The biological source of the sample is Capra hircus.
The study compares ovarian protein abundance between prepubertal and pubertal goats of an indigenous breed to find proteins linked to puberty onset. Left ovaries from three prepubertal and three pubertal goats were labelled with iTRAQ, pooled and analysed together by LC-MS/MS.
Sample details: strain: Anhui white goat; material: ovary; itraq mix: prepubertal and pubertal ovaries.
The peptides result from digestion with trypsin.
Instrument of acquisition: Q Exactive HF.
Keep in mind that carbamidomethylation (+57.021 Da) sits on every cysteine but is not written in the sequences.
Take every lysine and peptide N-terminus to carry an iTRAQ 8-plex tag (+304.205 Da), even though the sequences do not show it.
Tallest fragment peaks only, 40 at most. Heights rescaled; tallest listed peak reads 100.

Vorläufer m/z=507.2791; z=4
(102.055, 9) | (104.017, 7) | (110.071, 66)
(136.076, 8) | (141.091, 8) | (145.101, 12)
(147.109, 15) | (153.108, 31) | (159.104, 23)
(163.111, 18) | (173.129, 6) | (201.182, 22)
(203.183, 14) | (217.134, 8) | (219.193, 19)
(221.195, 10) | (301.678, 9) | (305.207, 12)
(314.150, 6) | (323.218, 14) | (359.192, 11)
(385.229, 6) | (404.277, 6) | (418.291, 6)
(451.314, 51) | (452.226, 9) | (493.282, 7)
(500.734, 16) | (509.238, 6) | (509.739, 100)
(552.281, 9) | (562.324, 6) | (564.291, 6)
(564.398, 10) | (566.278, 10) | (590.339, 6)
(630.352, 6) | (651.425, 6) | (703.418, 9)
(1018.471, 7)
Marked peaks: 509.74 (b7^2+), 110.07 (imm. H), 451.31 (y1), 500.73 (b7-H2O^2+), 359.19 (b4^2+), 564.40 (y2), 566.28 (b8^2+), 102.06 (imm. E), 452.23 (b6^2+), 493.28 (b2), 1018.47 (b7), 562.32 (y7^2+), 651.43 (y3), 630.35 (b3)
Suggested sequence: TSHSGEDLPFSLK
Estimated confidence: firm
Alternatives: none
Modifications: only the fixed ones
Elemental formula: C76[13C]14H144N22[15N]2O28
Theoretical neutral mass: 2025.0992 Da
Explained intensity: 51%
Backbone bonds with an ion: 9 of 12
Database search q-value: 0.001
Protein match: Stonin-1 (STON1, A0A8C2P1Y4)
Species: Capra hircus
Measured neutral mass: 2025.087 Da